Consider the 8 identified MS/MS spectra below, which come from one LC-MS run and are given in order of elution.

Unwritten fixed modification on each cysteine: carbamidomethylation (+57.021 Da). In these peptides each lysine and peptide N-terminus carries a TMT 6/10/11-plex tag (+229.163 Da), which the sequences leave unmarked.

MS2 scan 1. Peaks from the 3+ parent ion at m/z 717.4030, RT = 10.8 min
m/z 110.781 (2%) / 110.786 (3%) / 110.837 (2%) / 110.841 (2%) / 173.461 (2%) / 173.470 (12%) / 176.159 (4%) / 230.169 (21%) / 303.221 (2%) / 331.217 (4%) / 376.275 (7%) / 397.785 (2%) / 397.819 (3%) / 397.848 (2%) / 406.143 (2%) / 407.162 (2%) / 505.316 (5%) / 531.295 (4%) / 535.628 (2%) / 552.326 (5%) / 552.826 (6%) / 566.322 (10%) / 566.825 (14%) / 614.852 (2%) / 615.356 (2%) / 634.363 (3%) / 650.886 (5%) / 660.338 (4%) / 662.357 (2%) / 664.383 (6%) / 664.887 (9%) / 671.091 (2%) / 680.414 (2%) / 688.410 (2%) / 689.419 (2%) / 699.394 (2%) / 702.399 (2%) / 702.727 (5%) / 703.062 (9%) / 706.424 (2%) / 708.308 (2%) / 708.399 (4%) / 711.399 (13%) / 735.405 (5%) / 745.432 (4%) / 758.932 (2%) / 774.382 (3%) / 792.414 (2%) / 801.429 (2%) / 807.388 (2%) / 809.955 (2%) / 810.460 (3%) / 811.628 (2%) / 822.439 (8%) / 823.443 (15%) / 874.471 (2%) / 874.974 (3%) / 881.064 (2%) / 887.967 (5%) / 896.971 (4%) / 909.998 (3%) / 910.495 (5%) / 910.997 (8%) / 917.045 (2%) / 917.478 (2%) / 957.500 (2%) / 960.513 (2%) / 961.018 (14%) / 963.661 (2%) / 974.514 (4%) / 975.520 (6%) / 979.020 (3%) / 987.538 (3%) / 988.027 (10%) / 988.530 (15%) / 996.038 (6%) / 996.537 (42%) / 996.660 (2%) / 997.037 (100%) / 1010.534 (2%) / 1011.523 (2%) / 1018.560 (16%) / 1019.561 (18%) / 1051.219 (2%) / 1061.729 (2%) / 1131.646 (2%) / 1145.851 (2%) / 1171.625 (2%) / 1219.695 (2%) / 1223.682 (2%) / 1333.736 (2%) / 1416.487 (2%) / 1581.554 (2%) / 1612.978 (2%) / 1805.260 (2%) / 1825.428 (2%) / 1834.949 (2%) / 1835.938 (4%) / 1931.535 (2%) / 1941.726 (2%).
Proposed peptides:
1. TAEENKPVSTEEK via the M+1 peak, probability 99%
Mods: only the fixed ones; Formula: C84[13C]12H160N19[15N]3O32; Protein match: peptidylprolyl isomerase (CTHT_0046150, G0S9J9); Residues the ladder does not order: none
Peak assignments:
mz,ion
376.275,y1
505.316,y2
634.363,y3
735.405,y4
822.439,y5
1018.560,y7
688.410,y8^2
745.432,y9^2
809.955,y10^2
874.471,y11^2
909.998,y12^2
331.217,b1
531.295,b3
660.338,b4
774.382,b5
1131.646,b6
566.322,b6^2
614.852,b7^2
664.383,b8^2
303.221,a1
711.399,parent-NH3^3
230.169,whole tag
566.825,b6^2 isotope
615.356,b7^2 isotope
664.887,b8^2 isotope
810.460,y10^2 isotope
823.443,y5 isotope
874.974,y11^2 isotope
910.495,y12^2 isotope
910.997,y12^2 2nd isotope
1019.561,y7 isotope

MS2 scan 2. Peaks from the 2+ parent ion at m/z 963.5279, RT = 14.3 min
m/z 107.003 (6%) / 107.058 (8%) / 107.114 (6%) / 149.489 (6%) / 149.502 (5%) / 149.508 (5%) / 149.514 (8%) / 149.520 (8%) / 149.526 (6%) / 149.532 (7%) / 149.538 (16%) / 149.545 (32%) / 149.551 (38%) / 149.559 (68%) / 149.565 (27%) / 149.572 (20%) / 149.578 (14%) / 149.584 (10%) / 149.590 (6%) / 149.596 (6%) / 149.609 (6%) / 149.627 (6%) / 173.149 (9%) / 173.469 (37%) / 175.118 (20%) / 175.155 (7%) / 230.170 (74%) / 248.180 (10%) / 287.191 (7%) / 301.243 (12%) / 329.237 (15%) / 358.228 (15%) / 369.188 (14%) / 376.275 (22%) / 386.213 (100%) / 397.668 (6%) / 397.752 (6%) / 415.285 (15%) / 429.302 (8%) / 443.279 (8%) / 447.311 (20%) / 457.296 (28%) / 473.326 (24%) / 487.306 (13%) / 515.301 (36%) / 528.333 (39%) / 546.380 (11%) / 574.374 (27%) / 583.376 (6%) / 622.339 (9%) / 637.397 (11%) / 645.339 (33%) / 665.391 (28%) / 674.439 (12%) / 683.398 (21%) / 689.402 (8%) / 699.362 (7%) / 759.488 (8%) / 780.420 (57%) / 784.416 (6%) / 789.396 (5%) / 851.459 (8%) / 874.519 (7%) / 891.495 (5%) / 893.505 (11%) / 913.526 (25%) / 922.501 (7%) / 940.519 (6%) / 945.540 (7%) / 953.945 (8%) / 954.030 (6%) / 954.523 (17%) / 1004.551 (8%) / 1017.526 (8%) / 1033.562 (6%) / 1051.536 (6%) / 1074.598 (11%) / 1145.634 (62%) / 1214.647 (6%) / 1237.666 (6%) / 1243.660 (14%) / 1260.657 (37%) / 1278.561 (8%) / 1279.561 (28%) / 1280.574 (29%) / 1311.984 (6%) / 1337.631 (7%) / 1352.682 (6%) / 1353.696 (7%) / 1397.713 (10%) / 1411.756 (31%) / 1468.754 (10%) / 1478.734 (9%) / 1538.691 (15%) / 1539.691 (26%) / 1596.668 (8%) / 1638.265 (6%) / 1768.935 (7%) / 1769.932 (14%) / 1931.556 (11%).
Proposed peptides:
1. GAVAHN[Deamidated]AAEAEQVAK via the M+1 peak, probability 90%
Mods: deamidation on N6; Formula: C77[13C]8H139N21[15N]2O27; Protein match: Succinate--CoA ligase [ADP-forming] subunit beta, mitochondrial (CTHT_0005390, G0RY46); Residues the ladder does not order: A10-E11
Peak assignments:
mz,ion
376.275,y1
447.311,y2
546.380,y3
674.439,y4
874.519,y6
1074.598,y8
1145.634,y9
1260.657,y10
1397.713,y11
699.362,y11^2
1468.754,y12
784.416,y13^2
287.191,b1
358.228,b2
457.296,b3
528.333,b4
665.391,b5
780.420,b6
851.459,b7
922.501,b8
1051.536,b9
1478.734,b13
429.302,a3
637.397,a5
954.030,parent-H2O^2
230.170,whole tag
954.523,parent-H2O^2 isotope

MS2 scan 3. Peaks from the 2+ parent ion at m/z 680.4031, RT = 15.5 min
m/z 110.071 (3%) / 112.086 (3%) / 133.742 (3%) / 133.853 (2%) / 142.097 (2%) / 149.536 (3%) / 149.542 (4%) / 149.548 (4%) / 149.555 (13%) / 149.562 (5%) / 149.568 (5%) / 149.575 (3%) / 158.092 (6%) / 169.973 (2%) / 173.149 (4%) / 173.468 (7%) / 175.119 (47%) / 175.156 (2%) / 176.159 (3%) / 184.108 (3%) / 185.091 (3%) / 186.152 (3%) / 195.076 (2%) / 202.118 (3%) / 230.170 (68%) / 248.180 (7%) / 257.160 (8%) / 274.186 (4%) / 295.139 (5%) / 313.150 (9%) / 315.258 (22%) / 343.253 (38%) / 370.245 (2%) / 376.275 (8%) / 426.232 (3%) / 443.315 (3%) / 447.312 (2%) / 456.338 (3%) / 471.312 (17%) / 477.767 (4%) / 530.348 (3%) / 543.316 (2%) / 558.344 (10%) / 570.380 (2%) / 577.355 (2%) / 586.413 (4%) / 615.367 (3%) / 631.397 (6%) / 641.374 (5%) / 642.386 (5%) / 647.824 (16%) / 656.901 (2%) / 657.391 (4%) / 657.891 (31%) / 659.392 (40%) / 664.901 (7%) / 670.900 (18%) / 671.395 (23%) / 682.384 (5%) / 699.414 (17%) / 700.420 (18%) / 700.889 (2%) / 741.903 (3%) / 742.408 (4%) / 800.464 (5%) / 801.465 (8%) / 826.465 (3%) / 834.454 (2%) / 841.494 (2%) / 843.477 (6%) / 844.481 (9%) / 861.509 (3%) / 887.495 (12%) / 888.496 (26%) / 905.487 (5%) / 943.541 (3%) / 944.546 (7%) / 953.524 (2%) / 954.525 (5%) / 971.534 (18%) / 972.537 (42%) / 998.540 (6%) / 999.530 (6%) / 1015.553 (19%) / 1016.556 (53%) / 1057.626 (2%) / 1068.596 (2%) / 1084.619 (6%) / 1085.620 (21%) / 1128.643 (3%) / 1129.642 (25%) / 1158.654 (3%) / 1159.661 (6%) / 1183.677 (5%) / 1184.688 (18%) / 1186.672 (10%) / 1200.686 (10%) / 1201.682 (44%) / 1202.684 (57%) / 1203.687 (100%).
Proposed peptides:
1. LQSTPSQIVR via the M+2 peak, probability 99%
Mods: only the fixed ones; Formula: C56[13C]4H105N16[15N]O18; Protein match: Eukaryotic translation initiation factor 3 subunit A (TIF32, G0SHB1); Residues the ladder does not order: P5-S6
Peak assignments:
mz,ion
175.119,y1
274.186,y2
699.414,y6
800.464,y7
887.495,y8
1015.553,y9
343.253,b1
471.312,b2
558.344,b3
659.392,b4
843.477,b6
971.534,b7
1084.619,b8
1183.677,b9
158.092,y1-NH3
257.160,y2-NH3
370.245,y3-NH3
682.384,y6-NH3
953.524,b7-H2O
315.258,a1
443.315,a2
530.348,a3
631.397,a4
943.541,a7
295.139,internal PSQ-H2O
313.150,internal PSQ
426.232,internal PSQI
112.086,imm(R-NH3)
230.170,whole tag
700.420,y6 isotope
801.465,y7 isotope
844.481,b6 isotope
888.496,y8 isotope
944.546,a7 isotope
954.525,b7-H2O isotope
972.537,b7 isotope
1016.556,y9 isotope
1085.620,b8 isotope
1184.688,b9 isotope

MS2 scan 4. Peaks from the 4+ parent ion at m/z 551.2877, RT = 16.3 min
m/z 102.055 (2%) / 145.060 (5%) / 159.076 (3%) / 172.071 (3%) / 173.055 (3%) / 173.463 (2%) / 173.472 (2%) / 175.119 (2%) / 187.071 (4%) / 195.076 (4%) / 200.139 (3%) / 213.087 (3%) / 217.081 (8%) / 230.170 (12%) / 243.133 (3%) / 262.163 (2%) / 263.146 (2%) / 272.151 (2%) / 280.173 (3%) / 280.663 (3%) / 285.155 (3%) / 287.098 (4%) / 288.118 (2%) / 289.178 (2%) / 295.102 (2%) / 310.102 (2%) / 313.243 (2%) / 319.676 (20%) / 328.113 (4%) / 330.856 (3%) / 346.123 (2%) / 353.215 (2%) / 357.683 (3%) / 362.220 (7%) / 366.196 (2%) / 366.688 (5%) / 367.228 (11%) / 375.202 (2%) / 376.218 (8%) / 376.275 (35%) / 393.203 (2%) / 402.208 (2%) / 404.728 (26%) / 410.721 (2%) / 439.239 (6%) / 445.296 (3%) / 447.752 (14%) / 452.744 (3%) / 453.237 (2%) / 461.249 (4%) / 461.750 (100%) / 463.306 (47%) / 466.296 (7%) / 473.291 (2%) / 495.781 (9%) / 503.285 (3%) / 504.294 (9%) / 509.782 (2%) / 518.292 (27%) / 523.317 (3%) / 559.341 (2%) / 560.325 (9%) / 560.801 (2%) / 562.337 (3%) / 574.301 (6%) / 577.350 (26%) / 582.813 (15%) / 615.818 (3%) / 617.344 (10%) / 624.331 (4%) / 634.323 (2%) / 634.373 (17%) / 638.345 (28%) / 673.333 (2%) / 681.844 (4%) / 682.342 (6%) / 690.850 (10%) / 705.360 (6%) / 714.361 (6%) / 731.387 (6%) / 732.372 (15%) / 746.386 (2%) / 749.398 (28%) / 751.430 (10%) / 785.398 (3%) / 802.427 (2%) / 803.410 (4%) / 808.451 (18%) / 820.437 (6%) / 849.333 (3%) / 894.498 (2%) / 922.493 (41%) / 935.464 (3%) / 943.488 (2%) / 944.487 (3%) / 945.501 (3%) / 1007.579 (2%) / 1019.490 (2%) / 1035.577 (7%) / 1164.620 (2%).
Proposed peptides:
1. HVGDLGNIETDAN[Deamidated]GNSK via the M+2 peak, probability 90%
Mods: deamidation on N13; Formula: C86[13C]8H152N24[15N]2O34; Protein match: Superoxide dismutase [Cu-Zn] (CTHT_0013440, G0S1F8); Residues the ladder does not order: none
Peak assignments:
mz,ion
376.275,y1
463.306,y2
577.350,y3
289.178,y3^2
634.373,y4
749.398,y5
375.202,y5^2
820.437,y6
410.721,y6^2
935.464,y7
367.228,b1
466.296,b2
523.317,b3
262.163,b3^2
638.345,b4
319.676,b4^2
751.430,b5
376.218,b5^2
808.451,b6
404.728,b6^2
922.493,b7
461.750,b7^2
1035.577,b8
518.292,b8^2
1164.620,b9
582.813,b9^2
690.850,b11^2
445.296,y2-H2O
559.341,y3-H2O
560.325,y3-NH3
280.173,y3-H2O^2
280.663,y3-NH3^2
617.344,y4-NH3
731.387,y5-H2O
732.372,y5-NH3
366.196,y5-H2O^2
366.688,y5-NH3^2
802.427,y6-H2O
803.410,y6-NH3
402.208,y6-NH3^2
1019.490,y8-NH3
452.744,b7-H2O^2
453.237,b7-NH3^2
509.782,b8-NH3^2
574.301,b9-NH3^2
624.331,b10-H2O^2
681.844,b11-H2O^2
682.342,b11-NH3^2
894.498,a7
1007.579,a8
145.060,internal GD-CO
159.076,internal DA-CO
172.071,internal GN
173.055,internal GD
187.071,internal DA
217.081,internal TD
243.133,internal IE
285.155,internal LGN
287.098,internal N[Deamidated]GN
288.118,internal TDA
328.113,internal ETD-H2O
346.123,internal ETD
102.055,imm(E)
230.170,whole tag

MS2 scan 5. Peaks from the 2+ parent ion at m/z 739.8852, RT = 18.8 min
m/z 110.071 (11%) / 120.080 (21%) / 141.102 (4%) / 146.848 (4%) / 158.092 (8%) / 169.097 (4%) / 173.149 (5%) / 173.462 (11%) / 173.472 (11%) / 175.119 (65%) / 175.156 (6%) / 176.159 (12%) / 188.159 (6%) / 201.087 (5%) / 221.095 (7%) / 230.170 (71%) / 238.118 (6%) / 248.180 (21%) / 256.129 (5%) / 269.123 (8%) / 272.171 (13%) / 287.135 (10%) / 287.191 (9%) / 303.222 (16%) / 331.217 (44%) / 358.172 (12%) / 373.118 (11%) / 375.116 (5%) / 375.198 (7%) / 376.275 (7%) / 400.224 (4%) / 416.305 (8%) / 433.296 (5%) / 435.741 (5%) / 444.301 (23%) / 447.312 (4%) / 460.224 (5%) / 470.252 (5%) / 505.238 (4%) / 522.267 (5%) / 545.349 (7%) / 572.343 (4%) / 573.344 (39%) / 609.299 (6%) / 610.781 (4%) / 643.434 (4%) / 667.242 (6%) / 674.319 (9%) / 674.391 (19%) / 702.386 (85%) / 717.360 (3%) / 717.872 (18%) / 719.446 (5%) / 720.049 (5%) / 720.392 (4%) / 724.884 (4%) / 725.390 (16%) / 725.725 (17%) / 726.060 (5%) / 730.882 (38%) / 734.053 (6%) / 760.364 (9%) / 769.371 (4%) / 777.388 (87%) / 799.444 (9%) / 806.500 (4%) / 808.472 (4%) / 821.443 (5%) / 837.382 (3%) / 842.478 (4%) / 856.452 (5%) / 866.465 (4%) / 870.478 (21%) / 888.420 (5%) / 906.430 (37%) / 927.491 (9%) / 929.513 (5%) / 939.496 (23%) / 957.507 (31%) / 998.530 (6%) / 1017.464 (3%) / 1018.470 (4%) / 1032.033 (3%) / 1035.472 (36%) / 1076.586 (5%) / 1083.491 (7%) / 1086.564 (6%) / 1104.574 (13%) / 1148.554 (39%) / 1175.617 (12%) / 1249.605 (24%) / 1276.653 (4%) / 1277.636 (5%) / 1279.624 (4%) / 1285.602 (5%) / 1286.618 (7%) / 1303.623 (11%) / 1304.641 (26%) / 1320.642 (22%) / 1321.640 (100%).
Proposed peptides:
1. TIEEPASFAER, probability 99%
Mods: only the fixed ones; Formula: C62[13C]4H104N15[15N]O22; Protein match: Heat shock protein hsp90-like protein (CTHT_0068330, G0SH15); Termini: one end was not made by the enzyme; Residues the ladder does not order: none
Peak assignments:
mz,ion
175.119,y1
375.198,y3
522.267,y4
609.299,y5
777.388,y7
906.430,y8
1035.472,y9
1148.554,y10
331.217,b1
444.301,b2
573.344,b3
702.386,b4
799.444,b5
870.478,b6
957.507,b7
1104.574,b8
1175.617,b9
158.092,y1-NH3
287.135,y2-NH3
358.172,y3-NH3
505.238,y4-NH3
760.364,y7-NH3
888.420,y8-H2O
1017.464,y9-H2O
939.496,b7-H2O
1086.564,b8-H2O
303.222,a1
416.305,a2
545.349,a3
674.391,a4
842.478,a6
929.513,a7
1076.586,a8
730.882,parent-H2O^2
141.102,internal PA-CO
169.097,internal PA
201.087,internal AE
238.118,internal PAS-H2O
256.129,internal PAS
120.080,imm(F)
230.170,whole tag
1018.470,y9-H2O isotope

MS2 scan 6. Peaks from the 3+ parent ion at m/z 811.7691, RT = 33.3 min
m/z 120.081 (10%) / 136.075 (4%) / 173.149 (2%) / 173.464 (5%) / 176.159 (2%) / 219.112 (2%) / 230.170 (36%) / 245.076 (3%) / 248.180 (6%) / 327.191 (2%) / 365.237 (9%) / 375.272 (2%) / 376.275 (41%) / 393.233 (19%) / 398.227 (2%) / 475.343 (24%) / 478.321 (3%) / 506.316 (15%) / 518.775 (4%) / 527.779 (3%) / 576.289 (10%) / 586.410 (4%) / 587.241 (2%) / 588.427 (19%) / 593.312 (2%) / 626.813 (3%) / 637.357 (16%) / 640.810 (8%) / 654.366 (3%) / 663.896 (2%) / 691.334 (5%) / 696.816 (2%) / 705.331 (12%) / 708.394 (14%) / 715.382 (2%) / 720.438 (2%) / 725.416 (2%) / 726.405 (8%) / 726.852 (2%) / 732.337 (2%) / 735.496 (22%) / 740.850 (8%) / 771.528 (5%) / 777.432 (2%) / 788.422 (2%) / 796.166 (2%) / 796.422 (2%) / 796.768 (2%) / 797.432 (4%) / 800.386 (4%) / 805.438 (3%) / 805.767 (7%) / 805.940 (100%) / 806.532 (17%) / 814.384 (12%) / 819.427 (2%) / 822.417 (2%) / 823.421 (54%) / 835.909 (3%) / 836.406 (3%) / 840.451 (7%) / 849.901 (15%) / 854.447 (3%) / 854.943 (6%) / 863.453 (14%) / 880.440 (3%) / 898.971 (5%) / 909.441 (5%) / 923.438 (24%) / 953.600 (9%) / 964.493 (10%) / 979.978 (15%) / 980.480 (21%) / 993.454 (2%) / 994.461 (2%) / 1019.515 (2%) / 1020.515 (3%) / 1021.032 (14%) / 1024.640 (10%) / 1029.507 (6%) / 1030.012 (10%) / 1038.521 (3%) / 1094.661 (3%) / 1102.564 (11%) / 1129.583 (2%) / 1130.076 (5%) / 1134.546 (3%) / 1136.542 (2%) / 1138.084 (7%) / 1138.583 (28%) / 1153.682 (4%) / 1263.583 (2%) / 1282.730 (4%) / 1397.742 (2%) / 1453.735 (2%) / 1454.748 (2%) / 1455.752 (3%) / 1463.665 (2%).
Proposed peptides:
1. YLMAN[Deamidated]GRDEEAFAFLVK, probability 99%
Mods: deamidation on N5; Formula: C106[13C]8H175N23[15N]2O31S; Protein match: Lactose permease-like protein (CTHT_0055680, G0SC27); Residues the ladder does not order: none
Peak assignments:
mz,ion
376.275,y1
475.343,y2
588.427,y3
735.496,y4
806.532,y5
953.600,y6
1024.640,y7
1153.682,y8
1282.730,y9
1397.742,y10
777.432,y11^2
805.940,y12^2
863.453,y13^2
898.971,y14^2
964.493,y15^2
1021.032,y16^2
393.233,b1
506.316,b2
637.357,b3
708.394,b4
823.421,b5
880.440,b6
518.775,b7^2
576.289,b8^2
640.810,b9^2
705.331,b10^2
740.850,b11^2
814.384,b12^2
849.901,b13^2
923.438,b14^2
979.978,b15^2
1029.507,b16^2
797.432,y12-NH3^2
854.447,y13-H2O^2
854.943,y13-NH3^2
1019.515,b7-NH3
1134.546,b8-NH3
1263.583,b9-NH3
696.816,b10-NH3^2
1463.665,b11-NH3
732.337,b11-NH3^2
1020.515,b16-H2O^2
365.237,a1
478.321,a2
805.767,parent-H2O^3
219.112,internal AF
245.076,internal DE
120.081,imm(F)
136.075,imm(Y)
230.170,whole tag
980.480,b15^2 isotope
1030.012,b16^2 isotope

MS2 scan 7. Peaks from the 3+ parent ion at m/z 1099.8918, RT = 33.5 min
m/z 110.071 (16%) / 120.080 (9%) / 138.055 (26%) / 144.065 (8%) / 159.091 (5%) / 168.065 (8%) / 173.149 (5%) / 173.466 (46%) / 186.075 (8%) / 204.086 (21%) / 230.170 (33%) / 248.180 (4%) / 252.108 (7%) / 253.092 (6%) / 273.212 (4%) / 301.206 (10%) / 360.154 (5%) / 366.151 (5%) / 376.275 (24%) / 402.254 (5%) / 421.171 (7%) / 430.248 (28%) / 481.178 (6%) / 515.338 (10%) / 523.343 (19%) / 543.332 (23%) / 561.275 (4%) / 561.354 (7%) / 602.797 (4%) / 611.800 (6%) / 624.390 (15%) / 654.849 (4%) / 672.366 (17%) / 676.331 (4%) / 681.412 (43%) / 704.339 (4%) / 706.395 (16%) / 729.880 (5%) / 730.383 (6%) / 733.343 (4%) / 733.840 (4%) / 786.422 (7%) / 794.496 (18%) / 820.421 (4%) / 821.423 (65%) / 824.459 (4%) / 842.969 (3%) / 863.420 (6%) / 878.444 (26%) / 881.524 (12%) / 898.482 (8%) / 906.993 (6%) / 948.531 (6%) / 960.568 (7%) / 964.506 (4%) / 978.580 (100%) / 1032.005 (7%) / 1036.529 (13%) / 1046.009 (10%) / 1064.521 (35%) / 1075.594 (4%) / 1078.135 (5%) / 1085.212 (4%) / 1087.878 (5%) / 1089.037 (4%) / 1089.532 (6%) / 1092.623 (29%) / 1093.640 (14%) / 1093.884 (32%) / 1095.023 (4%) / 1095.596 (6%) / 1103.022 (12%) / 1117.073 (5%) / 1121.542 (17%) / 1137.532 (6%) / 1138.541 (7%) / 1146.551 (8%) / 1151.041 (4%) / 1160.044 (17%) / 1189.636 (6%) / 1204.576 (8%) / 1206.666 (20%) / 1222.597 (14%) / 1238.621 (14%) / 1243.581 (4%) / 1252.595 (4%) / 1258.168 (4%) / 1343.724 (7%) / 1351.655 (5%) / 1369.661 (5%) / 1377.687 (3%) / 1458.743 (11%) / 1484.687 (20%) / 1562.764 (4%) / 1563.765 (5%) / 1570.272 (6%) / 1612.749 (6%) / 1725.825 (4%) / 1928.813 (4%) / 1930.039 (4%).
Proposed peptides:
1. AEIYN[Deamidated]GWGTFDQLIDHNNPSLGTFK via the M+1 peak, probability 90%
Mods: deamidation on N5; Formula: C145[13C]8H224N34[15N]2O45; Protein match: Serine-type peptidase-like protein (CTHT_0045610, G0S9E9); Residues the ladder does not order: none
Peak assignments:
mz,ion
376.275,y1
523.343,y2
624.390,y3
681.412,y4
794.496,y5
881.524,y6
978.580,y7
1092.623,y8
1206.666,y9
1343.724,y10
672.366,y10^2
1458.743,y11
729.880,y11^2
786.422,y12^2
842.969,y13^2
906.993,y14^2
964.506,y15^2
1117.073,y18^2
1238.621,y20^2
301.206,b1
430.248,b2
543.332,b3
706.395,b4
821.423,b5
878.444,b6
1064.521,b7
1121.542,b8
1222.597,b9
1369.661,b10
1484.687,b11
1612.749,b12
1725.825,b13
1046.009,b16^2
1103.022,b17^2
1160.044,b18^2
960.568,y7-H2O
1075.594,y8-NH3
1189.636,y9-NH3
898.482,y14-NH3^2
1204.576,b9-H2O
1351.655,b10-H2O
1151.041,b18-H2O^2
1243.581,b20-NH3^2
273.212,a1
402.254,a2
515.338,a3
1036.529,a7
1093.884,parent-NH3^3
252.108,internal HN
253.092,internal DH
366.151,internal HNN
421.171,internal GTFD
481.178,internal DHNN
110.071,imm(H)
120.080,imm(F)
159.091,imm(W)
230.170,whole tag
730.383,y11^2 isotope

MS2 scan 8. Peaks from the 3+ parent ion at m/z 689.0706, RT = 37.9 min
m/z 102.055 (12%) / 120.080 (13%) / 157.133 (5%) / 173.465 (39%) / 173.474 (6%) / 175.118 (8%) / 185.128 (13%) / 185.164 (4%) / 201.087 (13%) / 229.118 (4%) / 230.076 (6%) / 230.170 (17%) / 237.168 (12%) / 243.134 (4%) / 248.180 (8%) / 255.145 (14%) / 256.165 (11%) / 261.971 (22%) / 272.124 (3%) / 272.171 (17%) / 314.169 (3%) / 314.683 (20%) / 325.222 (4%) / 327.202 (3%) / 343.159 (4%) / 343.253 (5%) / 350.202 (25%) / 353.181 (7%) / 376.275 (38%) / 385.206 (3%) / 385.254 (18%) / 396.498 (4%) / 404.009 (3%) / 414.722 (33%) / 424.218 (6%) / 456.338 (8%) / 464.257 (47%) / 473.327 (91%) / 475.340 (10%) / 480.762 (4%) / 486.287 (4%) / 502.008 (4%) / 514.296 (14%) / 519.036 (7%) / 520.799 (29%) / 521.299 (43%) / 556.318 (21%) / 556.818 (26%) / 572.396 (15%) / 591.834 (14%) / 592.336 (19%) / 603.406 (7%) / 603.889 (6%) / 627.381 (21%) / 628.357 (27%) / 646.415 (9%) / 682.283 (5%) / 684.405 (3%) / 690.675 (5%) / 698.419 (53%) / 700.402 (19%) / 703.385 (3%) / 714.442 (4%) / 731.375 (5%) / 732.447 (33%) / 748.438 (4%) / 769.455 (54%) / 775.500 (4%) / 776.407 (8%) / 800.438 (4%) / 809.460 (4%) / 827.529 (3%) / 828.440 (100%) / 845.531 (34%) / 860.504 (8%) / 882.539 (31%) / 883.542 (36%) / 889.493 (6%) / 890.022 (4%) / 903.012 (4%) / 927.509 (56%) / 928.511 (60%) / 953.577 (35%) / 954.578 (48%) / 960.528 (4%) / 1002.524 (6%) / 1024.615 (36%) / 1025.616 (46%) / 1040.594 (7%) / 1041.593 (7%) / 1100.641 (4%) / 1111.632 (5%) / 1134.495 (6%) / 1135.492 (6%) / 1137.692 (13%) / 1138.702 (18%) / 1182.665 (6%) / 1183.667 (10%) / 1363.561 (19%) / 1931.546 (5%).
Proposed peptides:
1. AGQAAAQ[Deamidated]VIAAIAAIELPR via the M+1 peak, probability 90%
Mods: deamidation on Q7; Formula: C89[13C]4H159N24[15N]O27; Protein match: Importin-95 (CTHT_0012280, G0S143); Residues the ladder does not order: A1-Q3, A6-Q7
Peak assignments:
mz,ion
175.118,y1
272.171,y2
385.254,y3
514.296,y4
627.381,y5
698.419,y6
769.455,y7
882.539,y8
953.577,y9
1024.615,y10
1137.692,y11
486.287,b3
628.357,b5
828.440,b7
927.509,b8
1040.594,b9
1111.632,b10
1182.665,b11
255.145,y2-NH3
256.165,internal IAA
272.124,internal AAQ[Deamidated]
314.169,internal AIE
327.202,internal AAIA
343.159,internal AAAQ[Deamidated]
385.206,internal AAIE
102.055,imm(E)
230.170,whole tag
883.542,y8 isotope
928.511,b8 isotope
954.578,y9 isotope
1025.616,y10 isotope
1041.593,b9 isotope
1138.702,y11 isotope
1183.667,b11 isotope

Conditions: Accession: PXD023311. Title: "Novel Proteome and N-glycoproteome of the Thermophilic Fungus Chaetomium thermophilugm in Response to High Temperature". This one is from Thermochaetoides thermophila. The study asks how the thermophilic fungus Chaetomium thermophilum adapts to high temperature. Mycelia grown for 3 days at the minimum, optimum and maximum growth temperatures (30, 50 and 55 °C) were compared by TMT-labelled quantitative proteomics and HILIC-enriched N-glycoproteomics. Conditions of this sample: strain: CGMCC 3.17990; material: mycelium; medium: CCM medium; time: 3 days growth; temperature: 30, 50 and 55 °C mixed in one TMT set; fraction: 4. The protease used was trypsin. Instrument: Q Exactive Plus (fragmentation by HCD).